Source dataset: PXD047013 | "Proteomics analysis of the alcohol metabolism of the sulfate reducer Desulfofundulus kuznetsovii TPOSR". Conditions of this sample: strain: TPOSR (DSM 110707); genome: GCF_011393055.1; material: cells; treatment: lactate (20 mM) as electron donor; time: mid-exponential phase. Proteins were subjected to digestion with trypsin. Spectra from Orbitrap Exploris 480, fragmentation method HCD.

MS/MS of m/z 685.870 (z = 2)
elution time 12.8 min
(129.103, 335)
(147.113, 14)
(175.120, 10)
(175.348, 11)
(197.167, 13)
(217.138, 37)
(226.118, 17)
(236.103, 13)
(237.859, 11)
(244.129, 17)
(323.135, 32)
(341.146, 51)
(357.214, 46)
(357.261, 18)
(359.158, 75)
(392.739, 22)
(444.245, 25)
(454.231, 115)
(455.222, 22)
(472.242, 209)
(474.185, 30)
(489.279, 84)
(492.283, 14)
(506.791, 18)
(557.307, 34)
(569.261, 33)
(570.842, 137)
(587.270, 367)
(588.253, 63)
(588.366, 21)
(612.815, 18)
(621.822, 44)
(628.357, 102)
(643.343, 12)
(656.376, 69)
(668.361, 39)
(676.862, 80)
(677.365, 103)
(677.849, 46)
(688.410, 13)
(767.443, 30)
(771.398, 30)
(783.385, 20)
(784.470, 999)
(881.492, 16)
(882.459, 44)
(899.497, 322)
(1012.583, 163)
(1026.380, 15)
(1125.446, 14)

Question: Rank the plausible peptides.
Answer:
- DDKLDPVVGREK (99%)

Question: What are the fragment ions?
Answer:
147.113: y_1
489.279: y_4
784.470: y_7
392.739: y_7^2
899.497: y_8
1012.583: y_9
506.791: y_9^2
570.842: y_10^2
628.357: y_11^2
359.158: b_3
472.242: b_4
587.270: b_5
783.385: b_7
882.459: b_8
612.815: b_11^2
129.103: y_1-H2O
767.443: y_7-NH3
881.492: y_8-H2O
341.146: b_3-H2O
454.231: b_4-H2O
569.261: b_5-H2O
444.245: a_4
676.862: p-H2O^2
244.129: internal-DK
357.214: internal-DKL
677.365: p-H2O^2 13C